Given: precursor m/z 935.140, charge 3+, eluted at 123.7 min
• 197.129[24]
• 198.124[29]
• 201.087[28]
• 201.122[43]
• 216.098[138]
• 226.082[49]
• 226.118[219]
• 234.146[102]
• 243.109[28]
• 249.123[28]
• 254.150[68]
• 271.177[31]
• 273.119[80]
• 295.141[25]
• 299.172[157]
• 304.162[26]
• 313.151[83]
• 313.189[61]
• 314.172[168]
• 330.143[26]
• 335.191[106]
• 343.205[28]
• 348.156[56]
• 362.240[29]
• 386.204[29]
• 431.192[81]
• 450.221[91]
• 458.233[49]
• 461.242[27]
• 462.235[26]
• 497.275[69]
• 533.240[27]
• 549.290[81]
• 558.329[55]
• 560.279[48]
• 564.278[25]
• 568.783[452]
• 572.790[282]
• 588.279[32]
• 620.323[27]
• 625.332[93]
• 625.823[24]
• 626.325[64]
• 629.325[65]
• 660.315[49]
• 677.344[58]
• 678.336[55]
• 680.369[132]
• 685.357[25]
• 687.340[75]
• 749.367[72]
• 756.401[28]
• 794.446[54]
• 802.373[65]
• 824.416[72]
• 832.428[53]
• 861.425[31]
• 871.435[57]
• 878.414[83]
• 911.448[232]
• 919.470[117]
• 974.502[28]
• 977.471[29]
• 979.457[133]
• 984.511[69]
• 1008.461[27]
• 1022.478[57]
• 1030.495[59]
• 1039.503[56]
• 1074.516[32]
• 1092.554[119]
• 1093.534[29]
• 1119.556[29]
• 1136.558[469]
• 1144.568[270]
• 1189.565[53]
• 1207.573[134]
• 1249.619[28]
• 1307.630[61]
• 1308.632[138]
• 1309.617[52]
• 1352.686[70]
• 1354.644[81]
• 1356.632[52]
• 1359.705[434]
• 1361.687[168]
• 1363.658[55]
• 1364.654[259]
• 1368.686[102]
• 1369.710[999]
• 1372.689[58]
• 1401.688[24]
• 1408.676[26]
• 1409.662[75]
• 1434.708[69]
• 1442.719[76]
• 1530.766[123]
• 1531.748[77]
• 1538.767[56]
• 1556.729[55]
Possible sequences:
1) (+42.01)-KC(+57.02)SGPGLSPGMVRANLPQSFQVDTSK (very likely)
Monoisotopic mass: 2802.3793 Da
Explained intensity: 28%
Protein: Filamin-A (FLNA, P21333)
Order taken from the database: K1-R13, S25-K26
Identified fragments: y2 at 234.146 | int(PQS-18) at 295.141 | int(ANL) at 299.172 | int(PQS) at 313.151 | y3 at 335.191 | y4 at 450.221 | int(SFQV) at 462.235 | y5 at 549.290 | y10-17^2 at 560.279 | y10^2 at 568.783 | int(PQSFQ) at 588.279 | y11^2 at 625.332 | y6-17 at 660.315 | y6 at 677.344 | y7 at 824.416 | y8 at 911.448 | y9-17 at 1022.478 | y9 at 1039.503 | b21-17^2 at 1119.556 | y10 at 1136.558 | y11 at 1249.619 | y25-17^2 at 1308.632 | y12 at 1363.658 | y13 at 1434.708

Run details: Taxonomy: Homo sapiens. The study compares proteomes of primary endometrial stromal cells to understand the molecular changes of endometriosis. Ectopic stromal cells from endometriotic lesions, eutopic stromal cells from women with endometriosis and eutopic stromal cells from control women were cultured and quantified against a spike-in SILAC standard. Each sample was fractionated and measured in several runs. Conditions of this sample: material: eutopic endometrial stromal cells; method: SILAC spike-in standard, Q Exactive LC-MS/MS. The fragments were produced by HCD.